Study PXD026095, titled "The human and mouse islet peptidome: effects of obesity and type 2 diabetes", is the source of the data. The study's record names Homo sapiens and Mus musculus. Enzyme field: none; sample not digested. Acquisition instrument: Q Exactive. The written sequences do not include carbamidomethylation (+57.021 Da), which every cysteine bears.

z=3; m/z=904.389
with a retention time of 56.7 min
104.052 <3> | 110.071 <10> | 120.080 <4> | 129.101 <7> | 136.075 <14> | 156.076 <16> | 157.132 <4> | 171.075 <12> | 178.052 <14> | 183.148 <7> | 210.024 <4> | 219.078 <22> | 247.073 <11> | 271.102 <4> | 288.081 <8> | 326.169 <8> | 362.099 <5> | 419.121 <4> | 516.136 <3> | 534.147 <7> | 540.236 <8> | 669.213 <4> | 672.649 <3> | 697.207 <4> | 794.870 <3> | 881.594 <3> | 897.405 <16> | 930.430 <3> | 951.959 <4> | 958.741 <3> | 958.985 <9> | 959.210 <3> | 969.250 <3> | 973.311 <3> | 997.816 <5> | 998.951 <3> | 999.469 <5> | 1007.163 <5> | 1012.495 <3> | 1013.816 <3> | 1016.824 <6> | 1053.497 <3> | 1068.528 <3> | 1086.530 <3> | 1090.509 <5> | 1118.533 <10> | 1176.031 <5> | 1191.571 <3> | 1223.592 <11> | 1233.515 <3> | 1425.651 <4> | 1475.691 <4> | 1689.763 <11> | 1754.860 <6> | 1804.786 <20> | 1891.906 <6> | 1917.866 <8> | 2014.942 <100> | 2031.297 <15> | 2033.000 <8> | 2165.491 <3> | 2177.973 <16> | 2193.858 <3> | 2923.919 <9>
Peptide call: DMDGDYPIDTYSDGLRPPYPTADH - very high, 99%
Mods: none; Molecular formula: C118H167N29O43S; Theoretical neutral mass: 2710.1493 Da; Explained intensity: 63%; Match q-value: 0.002; From protein: Junction plakoglobin (JUP, P14923); Neutral mass: 2710.145 Da
Assignments: immonium M at 104.05; immonium H at 110.07; immonium Y at 136.08; y(1)+ at 156.08; a(2)+ at 219.08; b(2)+ at 247.07; y(2)+ at 271.10; int DGD at 288.08; int PID at 326.17; b(3)+ at 362.10; b(4)+ at 419.12; b(5)-H2O+ at 516.14; b(5)+ at 534.15; y(5)+ at 540.24; a(6)+ at 669.21; b(6)+ at 697.21; y(14)++ at 794.87; y(8)+ at 897.41; y(18)-H2O++ at 998.95; y(18)-NH3++ at 999.47; y(9)+ at 1053.50; y(11)+ at 1223.59; y(13)+ at 1425.65; y(15)+ at 1689.76; y(16)+ at 1804.79; y(17)+ at 1917.87; y(18)+ at 2014.94; y(19)+ at 2177.97